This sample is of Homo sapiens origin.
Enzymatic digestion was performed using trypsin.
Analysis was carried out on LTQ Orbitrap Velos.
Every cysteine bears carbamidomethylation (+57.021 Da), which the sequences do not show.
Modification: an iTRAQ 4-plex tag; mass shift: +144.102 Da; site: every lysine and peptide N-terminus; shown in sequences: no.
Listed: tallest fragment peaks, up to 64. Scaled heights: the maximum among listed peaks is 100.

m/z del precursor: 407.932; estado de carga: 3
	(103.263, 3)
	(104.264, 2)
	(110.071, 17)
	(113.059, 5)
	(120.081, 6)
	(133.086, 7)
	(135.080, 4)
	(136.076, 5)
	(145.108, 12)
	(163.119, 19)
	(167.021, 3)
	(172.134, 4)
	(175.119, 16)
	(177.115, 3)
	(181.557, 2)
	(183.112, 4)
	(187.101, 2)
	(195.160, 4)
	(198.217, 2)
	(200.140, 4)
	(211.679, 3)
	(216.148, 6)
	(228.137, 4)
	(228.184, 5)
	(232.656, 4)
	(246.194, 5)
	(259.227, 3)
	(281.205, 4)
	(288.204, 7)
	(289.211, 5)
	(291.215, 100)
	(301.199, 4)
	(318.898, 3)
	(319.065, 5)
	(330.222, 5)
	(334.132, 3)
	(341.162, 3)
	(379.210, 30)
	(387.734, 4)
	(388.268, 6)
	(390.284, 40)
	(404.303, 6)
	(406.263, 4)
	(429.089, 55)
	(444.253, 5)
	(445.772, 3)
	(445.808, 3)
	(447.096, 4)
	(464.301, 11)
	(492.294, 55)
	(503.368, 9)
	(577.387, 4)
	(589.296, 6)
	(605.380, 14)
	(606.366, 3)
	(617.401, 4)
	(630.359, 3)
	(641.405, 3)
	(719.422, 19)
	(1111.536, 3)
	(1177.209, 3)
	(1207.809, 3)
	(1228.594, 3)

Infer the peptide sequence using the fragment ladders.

For the precursor at m/z 407.932 in charge state 3+, the neutral mass is 1220.774 Da.

y-ion ladder, read starting at the C-terminus, from H2O plus a proton (19.018):
y1 291.215: +272.197 = K(+144.10)
y2 390.284: +99.069 = V
y3 503.368: +113.084 = L/I
From the last y ion up to MH+: 718.41 = a gap (residues unknown)

b ladder, starting at 1.007 for a proton, read from the N-terminus:
b1 216.148: +215.141 = A with the terminal +144.10
b2 379.210: +163.062 = Y
b3 492.294: +113.084 = L/I
b4 605.380: +113.086 = L/I
b5 719.422: +114.042 = N
MH+ - H2O - last b ion: 484.35 = a gap (residues unknown)

Assigned peptide AYILNLVK, theoretical mass 1220.774 Da. Caveat: nothing in these steps tells L from I.

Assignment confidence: 99%
Marked peaks:
| m/z | ion |
|---|---|
| 136.08 | immonium Y |
| 145.11 | whole tag |
| 200.14 | internal LN-CO |
| 216.15 | b1+ |
| 228.14 | internal LN |
| 291.22 | y1+ |
| 379.21 | b2+ |
| 390.28 | y2+ |
| 464.30 | a3+ |
| 492.29 | b3+ |
| 503.37 | y3+ |
| 577.39 | a4+ |
| 605.38 | b4+ |
| 719.42 | b5+ |